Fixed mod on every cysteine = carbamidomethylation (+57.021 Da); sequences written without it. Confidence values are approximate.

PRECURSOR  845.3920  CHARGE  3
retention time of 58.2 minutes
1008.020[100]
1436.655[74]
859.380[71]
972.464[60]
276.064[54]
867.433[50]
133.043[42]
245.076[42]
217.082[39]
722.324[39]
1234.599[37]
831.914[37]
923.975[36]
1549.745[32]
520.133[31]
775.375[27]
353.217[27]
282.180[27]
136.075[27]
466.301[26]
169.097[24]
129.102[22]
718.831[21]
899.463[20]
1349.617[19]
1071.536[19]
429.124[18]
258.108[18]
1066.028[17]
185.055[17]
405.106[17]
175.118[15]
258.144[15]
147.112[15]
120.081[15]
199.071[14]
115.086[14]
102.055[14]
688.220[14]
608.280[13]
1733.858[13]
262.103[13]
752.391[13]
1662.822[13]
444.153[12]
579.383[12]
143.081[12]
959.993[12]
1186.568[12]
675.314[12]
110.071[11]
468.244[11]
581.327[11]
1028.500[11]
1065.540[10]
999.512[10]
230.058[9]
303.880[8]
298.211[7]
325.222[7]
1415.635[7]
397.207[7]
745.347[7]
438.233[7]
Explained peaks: y1 +R (175.118); y5 (608.280); y6 +N (722.324); y7 +H (859.380); y8 +L (972.464); y9 +V (1071.536); y10 +Y (1234.599); y11 +D (1349.617); y11^2 (675.314); y12 +S (1436.655); y12^2 (718.831); y13 +L (1549.745); y13^2 (775.375); y14 +L (1662.822); y14^2 (831.914); y15 +A (1733.858); y15^2 (867.433); y16^2 +L (923.975); y18^2 +PA (1008.020); y19^2 +D (1065.540); b2 +N[Deamidated]E (245.076); b3 +C (405.106); b4 +D (520.133); b6 +PA (688.220); y18-NH3^2 (999.512); a2 (217.082); internal-PA (169.097); internal-CD (276.064); internal-PAL (282.180); internal-LAL (298.211); internal-PALA (353.217); internal-DPAL (397.207); internal-CDPA (444.153); internal-PALAL (466.301); internal-PALALL (579.383); imm E (102.055); imm H (110.071); imm C(cam) (133.043); imm Y (136.075)
Suggested sequence: N[Deamidated]ECDPALALLSDYVLHNSNTMR
Probability: 95%
Modified residues: deamidation on N1; Formula: C106H168N30O38S2; Intensity explained: 78%; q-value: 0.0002; Source protein: 26S proteasome non-ATPase regulatory subunit 2 (PSMD2, Q13200); Species: Homo sapiens; Neutral mass: 2533.154 Da; Order not shown by the fragments: N1-E2, P5-A6, S18-M21

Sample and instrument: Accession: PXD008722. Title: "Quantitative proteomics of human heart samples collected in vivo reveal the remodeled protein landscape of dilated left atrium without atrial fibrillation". Sample species: Homo sapiens. The sample: material: right atrium biopsy; clinical group: mitral valve regurgitation; fraction: 3. Peptides were produced with trypsin as the protease. Fragmentation was carried out by HCD, with Q Exactive as the instrument.